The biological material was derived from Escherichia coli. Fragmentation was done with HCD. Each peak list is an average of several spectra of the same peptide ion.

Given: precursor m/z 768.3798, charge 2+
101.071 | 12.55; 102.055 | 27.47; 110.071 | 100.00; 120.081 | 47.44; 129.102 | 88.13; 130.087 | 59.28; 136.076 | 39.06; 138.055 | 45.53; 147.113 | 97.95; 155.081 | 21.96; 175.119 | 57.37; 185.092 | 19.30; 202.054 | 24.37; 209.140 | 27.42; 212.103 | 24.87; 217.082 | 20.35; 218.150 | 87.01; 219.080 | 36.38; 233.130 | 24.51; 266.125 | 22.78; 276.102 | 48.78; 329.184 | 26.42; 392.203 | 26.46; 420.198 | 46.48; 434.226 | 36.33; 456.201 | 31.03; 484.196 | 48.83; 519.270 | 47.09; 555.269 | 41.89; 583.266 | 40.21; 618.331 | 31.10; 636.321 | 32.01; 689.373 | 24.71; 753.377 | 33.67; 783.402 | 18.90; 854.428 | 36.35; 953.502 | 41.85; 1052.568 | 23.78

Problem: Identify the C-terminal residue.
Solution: K = lysine.

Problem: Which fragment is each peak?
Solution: 147.113: y1, 218.150: y2, 434.226: y4, 636.321: y6, 783.402: y7, 392.203: y7++, 854.428: y8, 953.502: y9, 1052.568: y10, 219.080: b2, 276.102: b3, 484.196: b5, 583.266: b6, 753.377: b8, 129.102: y1-H2O, 130.087: y1-NH3, 329.184: y3-H2O, 155.081: b2-CH4SO, 212.103: b3-CH4SO, 420.198: b5-CH4SO, 519.270: b6-CH4SO, 618.331: b7-CH4SO, 689.373: b8-CH4SO, 456.201: a5, 555.269: a6, 217.082: int. SE, 266.125: int. GAH, 102.055: imm E, 110.071: imm H, 120.081: imm F

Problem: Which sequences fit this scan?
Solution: AM[Oxidation]GAHVVAFTTSEAK
Confidence: 99%

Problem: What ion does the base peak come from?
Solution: m/z 110.071 is labelled imm H, which refers to the immonium ion of histidine.

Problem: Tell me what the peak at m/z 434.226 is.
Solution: The signal at m/z 434.226 is annotated y4: the last 4 residues (SEAK), charge 1+.

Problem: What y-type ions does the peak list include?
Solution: y1, y2, y4, y6, y7, y8, y9 and y10.

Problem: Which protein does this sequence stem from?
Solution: Aldehyde reductase YahK (yahK, P75691), residues 196 to 210.